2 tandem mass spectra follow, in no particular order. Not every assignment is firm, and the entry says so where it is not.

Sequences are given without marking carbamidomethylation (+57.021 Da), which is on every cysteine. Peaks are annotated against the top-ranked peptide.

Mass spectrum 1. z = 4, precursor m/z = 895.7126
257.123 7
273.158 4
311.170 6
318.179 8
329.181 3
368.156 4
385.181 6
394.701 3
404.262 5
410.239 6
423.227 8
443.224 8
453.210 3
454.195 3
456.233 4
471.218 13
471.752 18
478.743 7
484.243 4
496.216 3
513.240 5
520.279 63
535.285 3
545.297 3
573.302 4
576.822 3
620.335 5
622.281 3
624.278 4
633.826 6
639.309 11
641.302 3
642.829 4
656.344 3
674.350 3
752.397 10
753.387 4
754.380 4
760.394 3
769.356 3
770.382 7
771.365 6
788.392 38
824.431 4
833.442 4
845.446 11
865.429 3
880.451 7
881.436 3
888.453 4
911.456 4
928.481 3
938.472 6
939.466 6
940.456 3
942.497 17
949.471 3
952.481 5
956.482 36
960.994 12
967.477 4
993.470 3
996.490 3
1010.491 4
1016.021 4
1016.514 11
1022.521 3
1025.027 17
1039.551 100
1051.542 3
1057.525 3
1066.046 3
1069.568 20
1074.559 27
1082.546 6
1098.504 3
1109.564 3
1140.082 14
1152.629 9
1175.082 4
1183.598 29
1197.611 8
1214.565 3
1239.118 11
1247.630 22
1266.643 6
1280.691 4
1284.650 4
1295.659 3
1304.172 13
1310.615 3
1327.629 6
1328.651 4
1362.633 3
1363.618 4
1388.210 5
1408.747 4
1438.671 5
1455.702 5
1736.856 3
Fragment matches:
404.262,y3
620.335,y5
845.446,y7
423.227,y7++
942.497,y8
471.752,y8++
1039.551,y9
520.279,y9++
1152.629,y10
576.822,y10++
1280.691,y11
1408.747,y12
960.994,y16++
1025.027,y17++
1074.559,y18++
318.179,b3
573.302,b6
674.350,b7
788.392,b8
956.482,b10
1069.568,b11
1284.650,b13
1022.521,y9-NH3
760.394,y13-NH3++
824.431,y14-NH3++
888.453,y15-NH3++
952.481,y16-NH3++
1016.021,y17-H2O++
1016.514,y17-NH3++
1066.046,y18-NH3++
656.344,b7-H2O
770.382,b8-H2O
771.365,b8-NH3
938.472,b10-H2O
1266.643,b13-H2O
928.481,a10
257.123,int QQ
311.170,int IQS-H2O
329.181,int IQS
385.181,int QQQ
410.239,int PAIQ
471.218,int PGTTN
513.240,int QQQQ
Call: LGFPGTTNPAIQSM(ox)VQQQQQQQLPPPQSETRK with an M+1 precursor
Confidence: 99%
Alternatives: none found
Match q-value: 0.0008; Residues whose order the peaks leave open: L1-F3, P4-T6, P9-A10, Q12-S13, P26-Q27, S28-E29, T30-K32

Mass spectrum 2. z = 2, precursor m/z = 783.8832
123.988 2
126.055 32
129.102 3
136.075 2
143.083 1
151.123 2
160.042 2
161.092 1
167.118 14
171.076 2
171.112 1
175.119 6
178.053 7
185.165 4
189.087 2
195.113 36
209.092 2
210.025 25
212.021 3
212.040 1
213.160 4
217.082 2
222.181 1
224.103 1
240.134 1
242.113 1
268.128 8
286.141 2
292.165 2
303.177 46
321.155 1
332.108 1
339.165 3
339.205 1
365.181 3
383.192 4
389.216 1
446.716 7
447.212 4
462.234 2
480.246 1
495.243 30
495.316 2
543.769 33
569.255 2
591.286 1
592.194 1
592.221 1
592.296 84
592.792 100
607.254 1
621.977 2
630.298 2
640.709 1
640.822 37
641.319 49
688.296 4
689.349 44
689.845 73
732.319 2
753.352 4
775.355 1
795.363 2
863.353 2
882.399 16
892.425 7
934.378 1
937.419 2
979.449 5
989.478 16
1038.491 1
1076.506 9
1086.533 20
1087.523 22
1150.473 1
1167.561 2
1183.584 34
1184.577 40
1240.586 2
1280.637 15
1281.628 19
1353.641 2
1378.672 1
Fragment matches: no assignments
Call: no confident match

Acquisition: In terms of species, the sample is from Arabidopsis thaliana. Arabidopsis plants expressing tagged URT1 or a mutant form (m1URT1) were used for immunoprecipitation with formaldehyde crosslinking, followed by LC-MS/MS to find URT1 interacting proteins. Tagged-URT1 pull-downs were compared with control pull-downs from Col-0 or GFP-only plants. Anti-myc or anti-GFP magnetic bead IP from flower extracts, formaldehyde crosslinking in some; trypsin digestion; nanoLC-MS/MS on Q Exactive+ or TripleTOF 5600; spectral count quantification. The protease used was trypsin.